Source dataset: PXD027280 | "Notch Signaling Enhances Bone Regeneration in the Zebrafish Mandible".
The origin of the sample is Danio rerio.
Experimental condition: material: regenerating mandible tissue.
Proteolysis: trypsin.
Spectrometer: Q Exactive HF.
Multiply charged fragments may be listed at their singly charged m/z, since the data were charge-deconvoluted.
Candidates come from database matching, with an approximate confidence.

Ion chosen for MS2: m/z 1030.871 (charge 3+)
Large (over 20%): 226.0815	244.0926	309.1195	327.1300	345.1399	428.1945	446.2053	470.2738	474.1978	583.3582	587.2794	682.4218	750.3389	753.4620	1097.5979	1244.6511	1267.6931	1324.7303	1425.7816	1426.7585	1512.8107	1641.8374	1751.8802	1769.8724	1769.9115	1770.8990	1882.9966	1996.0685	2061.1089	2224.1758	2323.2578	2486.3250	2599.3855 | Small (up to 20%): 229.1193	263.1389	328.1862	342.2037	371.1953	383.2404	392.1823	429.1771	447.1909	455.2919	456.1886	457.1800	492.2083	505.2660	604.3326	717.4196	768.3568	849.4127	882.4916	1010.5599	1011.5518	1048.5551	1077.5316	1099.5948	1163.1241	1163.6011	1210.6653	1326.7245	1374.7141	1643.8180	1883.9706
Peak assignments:
mz,ion
383.2404,y3
470.2738,y4
583.3582,y5
682.4218,y6
753.4620,y7
882.4916,y8
1010.5599,y9
1097.5979,y10
1210.6653,y11
1267.6931,y12
1324.7303,y13
1425.7816,y14
1512.8107,y15
1641.8374,y16
1769.9115,y17
1882.9966,y18
1996.0685,y19
2224.1758,y21
2323.2578,y22
2486.3250,y23
2599.3855,y24
244.0926,b2
345.1399,b3
492.2083,b4
768.3568,b6
1751.8802,y17-H2O
226.0815,b2-H2O
327.1300,b3-H2O
474.1978,b4-H2O
587.2794,b5-H2O
750.3389,b6-H2O
849.4127,b7-H2O
1077.5316,b9-H2O
229.1193,int. VE
263.1389,int. YV
328.1862,int. VEV
342.2037,int. EVL
371.1953,int. LQE
392.1823,int. YVE
505.2660,int. LYVE
Interpretation: ENTFLYVEVLLQESTGGLSQEAVLSHVK
Conf.: 0.99
Elemental formula: C138H220N34O46
Theoretical neutral mass: 3089.5921 Da
Cleavages seen: 23 of 27
Protein: Complement C5 (c5, E7FCV2)
Residues: 318-345
Organism: Danio rerio
Observed mass: 3089.591 Da
Order taken from the database: E1-N2, E8-V9, H26-K28